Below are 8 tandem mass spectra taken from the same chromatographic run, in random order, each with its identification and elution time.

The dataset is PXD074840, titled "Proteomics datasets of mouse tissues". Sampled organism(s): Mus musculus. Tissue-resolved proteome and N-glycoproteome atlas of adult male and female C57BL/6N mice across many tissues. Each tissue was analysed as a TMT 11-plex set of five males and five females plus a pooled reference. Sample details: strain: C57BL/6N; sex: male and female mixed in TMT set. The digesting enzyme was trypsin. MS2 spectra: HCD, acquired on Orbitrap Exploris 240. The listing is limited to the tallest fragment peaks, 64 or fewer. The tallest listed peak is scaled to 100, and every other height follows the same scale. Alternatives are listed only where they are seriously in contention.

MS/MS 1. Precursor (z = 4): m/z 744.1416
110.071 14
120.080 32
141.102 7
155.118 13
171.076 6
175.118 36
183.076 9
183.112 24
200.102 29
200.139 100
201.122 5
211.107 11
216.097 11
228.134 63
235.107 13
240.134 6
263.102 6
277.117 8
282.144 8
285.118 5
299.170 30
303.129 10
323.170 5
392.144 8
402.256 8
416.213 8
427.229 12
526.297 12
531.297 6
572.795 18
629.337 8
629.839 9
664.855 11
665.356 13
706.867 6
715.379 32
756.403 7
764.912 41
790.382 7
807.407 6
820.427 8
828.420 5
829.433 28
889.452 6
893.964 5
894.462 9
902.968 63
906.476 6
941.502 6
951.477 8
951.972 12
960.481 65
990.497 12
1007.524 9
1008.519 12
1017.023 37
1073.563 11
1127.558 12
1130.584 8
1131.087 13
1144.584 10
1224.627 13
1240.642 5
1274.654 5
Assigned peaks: 175.118 is y1; 402.256 is y3; 531.297 is y4; 807.407 is y6; 906.476 is y7; 1007.524 is y8; 1144.584 is y9; 572.795 is y9 2+; 629.337 is y10 2+; 664.855 is y11 2+; 715.379 is y12 2+; 764.912 is y13 2+; 829.433 is y14 2+; 902.968 is y15 2+; 960.481 is y16 2+; 1017.023 is y17 2+; 1073.563 is y18 2+; 1130.584 is y19 2+; 1224.627 is y21 2+; 228.134 is b2; 299.170 is b3; 427.229 is b4; 526.297 is b5; 828.420 is b8; 941.502 is b9; 790.382 is y6-NH3; 889.452 is y7-NH3; 990.497 is y8-NH3; 1127.558 is y9-NH3; 1240.642 is y10-NH3; 706.867 is y12-NH3 2+; 756.403 is y13-NH3 2+; 820.427 is y14-H2O 2+; 893.964 is y15-H2O 2+; 894.462 is y15-NH3 2+; 951.477 is y16-H2O 2+; 951.972 is y16-NH3 2+; 211.107 is b2-NH3; 282.144 is b3-NH3; 200.139 is a2; 183.112 is internal-VT-H2O; 200.102 is internal-AQ; 201.122 is internal-VT; 216.097 is internal-TN; 235.107 is internal-DF-CO; 263.102 is internal-DF; 277.117 is internal-FE; 285.118 is internal-STN-H2O; 303.129 is internal-STN; 392.144 is internal-DFE; 416.213 is internal-QVST; 110.071 is imm. H; 120.080 is imm. F; 629.839 is y10 2+ isotope; 665.356 is y11 2+ isotope; 1131.087 is y19 2+ isotope
Top candidate: NLAQVSTNLLDFEVTALHTVFEEARR
Confidence: 99%
tR = 94.4 min

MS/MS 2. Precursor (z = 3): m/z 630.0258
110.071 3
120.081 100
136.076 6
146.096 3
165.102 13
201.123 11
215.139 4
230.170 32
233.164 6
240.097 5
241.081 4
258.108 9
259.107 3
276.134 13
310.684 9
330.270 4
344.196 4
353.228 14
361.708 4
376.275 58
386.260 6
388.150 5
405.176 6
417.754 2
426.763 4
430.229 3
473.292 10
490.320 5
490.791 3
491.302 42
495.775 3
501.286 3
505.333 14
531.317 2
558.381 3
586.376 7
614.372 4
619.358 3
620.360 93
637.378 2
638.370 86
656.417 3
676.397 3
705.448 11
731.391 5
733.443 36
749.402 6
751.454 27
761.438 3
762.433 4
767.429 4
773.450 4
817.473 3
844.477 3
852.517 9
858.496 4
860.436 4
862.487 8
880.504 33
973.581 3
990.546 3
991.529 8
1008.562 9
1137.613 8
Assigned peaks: 376.275 is y1; 491.302 is y2; 638.370 is y3; 751.454 is y4; 505.333 is b2; 620.360 is b3; 310.684 is b3 2+; 733.443 is b4; 880.504 is b5; 1008.562 is b6; 1137.613 is b7; 473.292 is y2-H2O; 705.448 is a4; 852.517 is a5; 240.097 is internal-QE-H2O; 258.108 is internal-QE; 276.134 is internal-FQ; 405.176 is internal-FQE; 586.376 is internal-K[TMT6plex]DI; 120.081 is imm. F; 230.170 is tag ion
Top candidate: FK[TMT6plex]DIFQEIFDK[TMT6plex]
Confidence: 99%
tR = 73.9 min

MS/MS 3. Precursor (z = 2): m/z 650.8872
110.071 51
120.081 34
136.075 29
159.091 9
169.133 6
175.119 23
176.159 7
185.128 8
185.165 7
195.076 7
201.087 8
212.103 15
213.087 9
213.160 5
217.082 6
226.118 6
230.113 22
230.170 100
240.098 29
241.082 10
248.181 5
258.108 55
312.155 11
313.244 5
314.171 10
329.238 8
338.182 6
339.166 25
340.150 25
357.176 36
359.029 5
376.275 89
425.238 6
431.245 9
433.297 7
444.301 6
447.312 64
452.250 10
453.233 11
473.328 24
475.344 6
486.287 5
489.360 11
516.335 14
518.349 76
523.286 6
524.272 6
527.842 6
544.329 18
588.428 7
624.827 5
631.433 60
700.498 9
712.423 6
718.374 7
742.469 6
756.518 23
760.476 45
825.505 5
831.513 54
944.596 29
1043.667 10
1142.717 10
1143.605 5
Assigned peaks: 376.275 is y1; 447.312 is y2; 518.349 is y3; 631.433 is y4; 760.476 is y5; 831.513 is y6; 944.596 is y7; 1043.667 is y8; 258.108 is b2; 357.176 is b3; 742.469 is y5-H2O; 240.098 is b2-H2O; 241.082 is b2-NH3; 339.166 is b3-H2O; 340.150 is b3-NH3; 452.250 is b4-H2O; 453.233 is b4-NH3; 523.286 is b5-H2O; 524.272 is b5-NH3; 230.113 is a2; 185.128 is internal-LA; 185.165 is internal-VL-CO; 201.087 is internal-AE; 213.160 is internal-VL; 314.171 is internal-LAE; 230.170 is tag ion
Top candidate: QEVLAELAAK[TMT6plex]
Confidence: 99%
tR = 48.4 min

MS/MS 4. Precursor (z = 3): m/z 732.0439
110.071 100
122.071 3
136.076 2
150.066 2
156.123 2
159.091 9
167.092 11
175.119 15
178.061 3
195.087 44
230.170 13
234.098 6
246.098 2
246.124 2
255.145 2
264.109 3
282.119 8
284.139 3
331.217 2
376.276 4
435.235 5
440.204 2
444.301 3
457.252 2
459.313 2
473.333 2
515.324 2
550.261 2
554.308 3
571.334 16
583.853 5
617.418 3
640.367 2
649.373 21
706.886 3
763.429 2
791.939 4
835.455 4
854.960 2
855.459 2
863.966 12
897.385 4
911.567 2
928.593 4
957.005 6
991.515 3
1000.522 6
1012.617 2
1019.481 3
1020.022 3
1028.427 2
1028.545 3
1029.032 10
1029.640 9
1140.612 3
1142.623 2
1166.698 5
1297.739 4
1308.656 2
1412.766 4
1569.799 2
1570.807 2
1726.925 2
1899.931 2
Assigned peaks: 175.119 is y1; 571.334 is y4; 928.593 is y5; 1029.640 is y6; 515.324 is y6 2+; 1166.698 is y7; 583.853 is y7 2+; 1297.739 is y8; 649.373 is y8 2+; 1412.766 is y9; 706.886 is y9 2+; 763.429 is y10 2+; 791.939 is y11 2+; 835.455 is y12 2+; 1726.925 is y13; 863.966 is y13 2+; 957.005 is y14 2+; 1000.522 is y15 2+; 1029.032 is y16 2+; 195.087 is b2; 282.119 is b3; 897.385 is b9; 1028.427 is b10; 457.252 is y3-NH3; 554.308 is y4-NH3; 911.567 is y5-NH3; 1012.617 is y6-NH3; 640.367 is y8-H2O 2+; 854.960 is y13-H2O 2+; 855.459 is y13-NH3 2+; 991.515 is y15-H2O 2+; 1020.022 is y16-H2O 2+; 264.109 is b3-H2O; 167.092 is a2; 284.139 is internal-PW; 459.313 is internal-TK[TMT6plex]; 110.071 is imm. H; 159.091 is imm. W; 230.170 is tag ion
Top candidate: HGSWGSGLDMHTK[TMT6plex]PWIR
Confidence: 99%
tR = 44.9 min

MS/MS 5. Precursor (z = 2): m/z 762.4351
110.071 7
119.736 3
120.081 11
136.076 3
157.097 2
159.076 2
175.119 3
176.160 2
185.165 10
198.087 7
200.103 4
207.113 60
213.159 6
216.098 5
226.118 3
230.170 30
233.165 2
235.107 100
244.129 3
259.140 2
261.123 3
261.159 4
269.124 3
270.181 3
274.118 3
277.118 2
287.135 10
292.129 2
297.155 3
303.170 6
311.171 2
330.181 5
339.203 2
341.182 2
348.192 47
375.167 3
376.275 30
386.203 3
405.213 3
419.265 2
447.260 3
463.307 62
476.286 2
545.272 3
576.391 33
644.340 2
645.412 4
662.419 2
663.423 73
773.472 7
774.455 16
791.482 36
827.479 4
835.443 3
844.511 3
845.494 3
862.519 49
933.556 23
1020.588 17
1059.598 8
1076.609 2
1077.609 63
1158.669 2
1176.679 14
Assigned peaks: 376.275 is y1; 463.307 is y2; 576.391 is y3; 663.423 is y4; 791.482 is y5; 862.519 is y6; 933.556 is y7; 1020.588 is y8; 1077.609 is y9; 1176.679 is y10; 235.107 is b2; 348.192 is b3; 447.260 is b4; 645.412 is y4-H2O; 773.472 is y5-H2O; 774.455 is y5-NH3; 844.511 is y6-H2O; 845.494 is y6-NH3; 1059.598 is y9-H2O; 1158.669 is y10-H2O; 330.181 is b3-H2O; 644.340 is b7-H2O; 207.113 is a2; 419.265 is a4; 157.097 is internal-VG; 159.076 is internal-SA; 185.165 is internal-LV-CO; 198.087 is internal-QS-H2O; 200.103 is internal-AQ; 213.159 is internal-LV; 216.098 is internal-QS; 226.118 is internal-VGS-H2O; 233.165 is internal-FL-CO; 244.129 is internal-VGS; 261.159 is internal-FL; 269.124 is internal-AQS-H2O; 270.181 is internal-LVG; 287.135 is internal-AQS; 120.081 is imm. F; 230.170 is tag ion
Top candidate: SFLVGSAAQSLSK[TMT6plex]
Confidence: 99%
tR = 48.6 min

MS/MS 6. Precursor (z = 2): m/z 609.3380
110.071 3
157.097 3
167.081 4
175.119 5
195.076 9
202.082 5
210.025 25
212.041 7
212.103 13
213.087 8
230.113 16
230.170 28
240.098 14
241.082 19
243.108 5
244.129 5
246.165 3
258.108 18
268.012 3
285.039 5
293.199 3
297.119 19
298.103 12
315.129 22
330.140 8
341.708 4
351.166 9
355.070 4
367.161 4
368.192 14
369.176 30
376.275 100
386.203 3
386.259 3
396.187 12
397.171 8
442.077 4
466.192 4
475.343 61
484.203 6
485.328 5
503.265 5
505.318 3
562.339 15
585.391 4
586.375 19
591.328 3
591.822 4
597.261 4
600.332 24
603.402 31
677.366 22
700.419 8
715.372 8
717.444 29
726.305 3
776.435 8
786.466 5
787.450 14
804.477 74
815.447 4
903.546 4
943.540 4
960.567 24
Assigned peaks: 376.275 is y1; 475.343 is y2; 603.402 is y3; 717.444 is y4; 804.477 is y5; 903.546 is y6; 960.567 is y7; 258.108 is b2; 315.129 is b3; 585.391 is y3-H2O; 586.375 is y3-NH3; 700.419 is y4-NH3; 786.466 is y5-H2O; 787.450 is y5-NH3; 943.540 is y7-NH3; 240.098 is b2-H2O; 241.082 is b2-NH3; 297.119 is b3-H2O; 298.103 is b3-NH3; 396.187 is b4-H2O; 397.171 is b4-NH3; 484.203 is b5-NH3; 597.261 is b6-H2O; 726.305 is b7-NH3; 230.113 is a2; 600.332 is precursor-H2O 2+; 157.097 is internal-GV; 202.082 is internal-SN; 243.108 is internal-NQ; 244.129 is internal-GVS; 330.140 is internal-SNQ; 230.170 is tag ion
Top candidate: QEGVSNQVK[TMT6plex]
Confidence: 99%
tR = 18.8 min

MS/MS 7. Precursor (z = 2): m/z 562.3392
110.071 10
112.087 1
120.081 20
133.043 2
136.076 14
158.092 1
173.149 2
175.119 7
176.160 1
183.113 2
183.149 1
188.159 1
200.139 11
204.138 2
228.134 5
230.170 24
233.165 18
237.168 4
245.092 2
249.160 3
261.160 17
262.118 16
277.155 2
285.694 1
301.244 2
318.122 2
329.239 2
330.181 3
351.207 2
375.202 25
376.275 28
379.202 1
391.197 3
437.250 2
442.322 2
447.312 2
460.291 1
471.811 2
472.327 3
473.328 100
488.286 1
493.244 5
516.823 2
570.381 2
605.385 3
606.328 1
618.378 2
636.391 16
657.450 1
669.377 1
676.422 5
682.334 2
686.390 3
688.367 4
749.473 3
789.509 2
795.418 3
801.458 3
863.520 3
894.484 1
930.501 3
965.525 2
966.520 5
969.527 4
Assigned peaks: 376.275 is y1; 473.328 is y2; 636.391 is y3; 749.473 is y4; 863.520 is y5; 261.160 is b2; 375.202 is b3; 488.286 is b4; 618.378 is y3-H2O; 233.165 is a2; 460.291 is a4; 200.139 is internal-NL-CO; 228.134 is internal-NL; 249.160 is internal-LY-CO; 262.118 is internal-FN; 277.155 is internal-LY; 391.197 is internal-NLY; 120.081 is imm. F; 136.076 is imm. Y; 230.170 is tag ion
Top candidate: IFNLYPK[TMT6plex]
Confidence: 95%
tR = 49.7 min

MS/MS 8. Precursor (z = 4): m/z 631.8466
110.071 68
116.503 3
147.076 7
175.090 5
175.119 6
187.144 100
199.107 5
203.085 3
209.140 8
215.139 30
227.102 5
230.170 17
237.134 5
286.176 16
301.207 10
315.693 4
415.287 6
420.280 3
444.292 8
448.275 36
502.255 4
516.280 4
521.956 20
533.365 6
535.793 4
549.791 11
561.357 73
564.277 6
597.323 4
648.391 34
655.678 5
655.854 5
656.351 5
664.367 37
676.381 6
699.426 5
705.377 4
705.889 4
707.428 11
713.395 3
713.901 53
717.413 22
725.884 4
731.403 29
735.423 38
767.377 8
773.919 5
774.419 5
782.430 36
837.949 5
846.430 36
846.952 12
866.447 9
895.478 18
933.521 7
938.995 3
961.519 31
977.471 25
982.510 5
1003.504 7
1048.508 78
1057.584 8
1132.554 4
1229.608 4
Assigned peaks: 147.076 is y1; 676.381 is y4; 1057.584 is y8; 664.367 is y10 2+; 713.901 is y11 2+; 782.430 is y12 2+; 521.956 is y12 3+; 846.952 is y13 2+; 895.478 is y14 2+; 597.323 is y14 3+; 938.995 is y15 2+; 301.207 is b1; 448.275 is b2; 561.357 is b3; 648.391 is b4; 735.423 is b5; 961.519 is b7; 549.791 is b8 2+; 656.351 is b10 2+; 982.510 is b16 2+; 655.854 is y10-NH3 2+; 837.949 is y13-H2O 2+; 717.413 is b5-H2O; 725.884 is b11-NH3 2+; 773.919 is b12-H2O 2+; 774.419 is b12-NH3 2+; 420.280 is a2; 533.365 is a3; 707.428 is a5; 933.521 is a7; 199.107 is internal-PE-CO; 209.140 is internal-HV-CO; 227.102 is internal-PE; 237.134 is internal-HV; 415.287 is internal-GK[TMT6plex]; 110.071 is imm. H; 230.170 is tag ion
Top candidate: [TMT6plex]-AFLSSPEHVNRPINGN[Deamidated]GK[TMT6plex]Q
Confidence: 90%
tR = 38.3 min